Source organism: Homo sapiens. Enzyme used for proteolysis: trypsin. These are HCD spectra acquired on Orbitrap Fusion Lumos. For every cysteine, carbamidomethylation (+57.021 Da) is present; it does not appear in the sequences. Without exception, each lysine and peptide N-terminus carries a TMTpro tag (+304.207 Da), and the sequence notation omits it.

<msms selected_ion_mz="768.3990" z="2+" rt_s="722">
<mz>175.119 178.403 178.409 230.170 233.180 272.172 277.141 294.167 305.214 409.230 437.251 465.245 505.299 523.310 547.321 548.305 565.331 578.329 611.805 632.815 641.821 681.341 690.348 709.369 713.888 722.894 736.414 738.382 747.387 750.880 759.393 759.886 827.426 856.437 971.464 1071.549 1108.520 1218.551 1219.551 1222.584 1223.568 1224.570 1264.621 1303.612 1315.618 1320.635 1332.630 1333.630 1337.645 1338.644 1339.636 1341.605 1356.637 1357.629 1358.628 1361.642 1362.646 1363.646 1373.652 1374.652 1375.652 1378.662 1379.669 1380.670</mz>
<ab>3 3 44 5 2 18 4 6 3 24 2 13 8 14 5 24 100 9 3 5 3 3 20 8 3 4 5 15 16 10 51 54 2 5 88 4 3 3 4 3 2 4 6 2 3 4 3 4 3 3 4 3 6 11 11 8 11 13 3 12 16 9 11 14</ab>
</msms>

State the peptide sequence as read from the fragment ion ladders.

The 2+ precursor ion, m/z 768.3990, has neutral mass 1534.783 Da.

Stepping through the y ions from the C-terminus, beginning from water plus a proton (19.018):
y1 175.119: +156.101 = R
y2 272.172: +97.053 = P
y4 565.331: +293.159 = a gap that could be H + R
y6 827.426: +262.095 = a gap that could be D + F, or M + M
y8 1071.549: +244.123 = a gap that could be F + P, or L/I + M
MH+ exceeds the last y ion by 464.24, corresponding to C(+57.02) with the terminal +304.21

b series (read from the N-terminus; start 1.007, a proton):
b1 465.245: +464.238 = C(+57.02) with the terminal +304.21
b2 578.329: +113.084 = L/I
b3 709.369: +131.040 = M
b4 856.437: +147.068 = F
b5 971.464: +115.027 = D
b6 1108.520: +137.056 = H
b7 1264.621: +156.101 = R
From the last b ion to the whole peptide (MH+ - H2O): 253.16 = a gap that could be P + R

We match the spectrum to CLMFDHRPR, calculated mass 1534.782 Da. Note that the steps do not separate L from I.

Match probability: 99%
Peak annotations: y1 (175.119) | y2 (272.172) | internal HR (294.167) | intact tag (305.214) | a1 (437.251) | b1 (465.245) | y4-H2O (547.321) | y4-NH3 (548.305) | y4 (565.331) | b2 (578.329) | b7^2 (632.815) | b8^2 (681.341) | b3 (709.369) | parent-H2O^2 (759.393) | parent-NH3^2 (759.886) | y6 (827.426) | b4 (856.437) | b5 (971.464) | y8 (1071.549) | b6 (1108.520) | b7 (1264.621)